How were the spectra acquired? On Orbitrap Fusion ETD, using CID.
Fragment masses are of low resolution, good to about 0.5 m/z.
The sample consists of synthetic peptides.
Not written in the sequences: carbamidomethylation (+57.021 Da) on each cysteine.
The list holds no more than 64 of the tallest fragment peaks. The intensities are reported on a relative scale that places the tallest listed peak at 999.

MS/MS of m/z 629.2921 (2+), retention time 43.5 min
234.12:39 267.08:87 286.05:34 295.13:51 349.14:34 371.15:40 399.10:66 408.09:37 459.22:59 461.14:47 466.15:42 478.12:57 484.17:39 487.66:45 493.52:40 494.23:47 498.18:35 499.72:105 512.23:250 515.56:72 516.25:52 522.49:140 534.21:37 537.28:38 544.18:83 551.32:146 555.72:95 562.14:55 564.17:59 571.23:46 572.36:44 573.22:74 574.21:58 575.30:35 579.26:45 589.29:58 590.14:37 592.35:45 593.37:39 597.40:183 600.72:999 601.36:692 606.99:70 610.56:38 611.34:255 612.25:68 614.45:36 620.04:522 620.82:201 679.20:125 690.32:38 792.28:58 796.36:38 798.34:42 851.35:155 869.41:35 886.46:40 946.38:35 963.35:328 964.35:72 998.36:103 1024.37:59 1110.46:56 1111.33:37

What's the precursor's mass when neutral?
With 1.00728 as the proton mass, (m/z − 1.00728) × 2 = 1256.570 Da.

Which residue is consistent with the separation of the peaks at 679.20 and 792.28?
A difference of 113.08 is observed; it matches leucine or isoleucine (L/I), residue mass 113.08.

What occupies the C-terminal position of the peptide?
Lysine, K.

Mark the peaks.
620.04,p-18^2
963.35,y9
551.32,y5 or a5
679.20,y6
555.72,y10^2
267.08,a2
964.35,y9+i
1024.37,b9
792.28,y7
1110.46,y10
562.14,b5-17
295.13,b2
579.26,b5
466.15,b4
234.12,y2
690.32,b6-17
534.21,y5-17
946.38,y9-17
349.14,y3

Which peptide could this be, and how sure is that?
- FFGNLQSDDSK: secure, 99%

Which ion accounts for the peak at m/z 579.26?
What appears at m/z 579.26 is b5, namely the first 5 residues (FFGNL), charge 1+.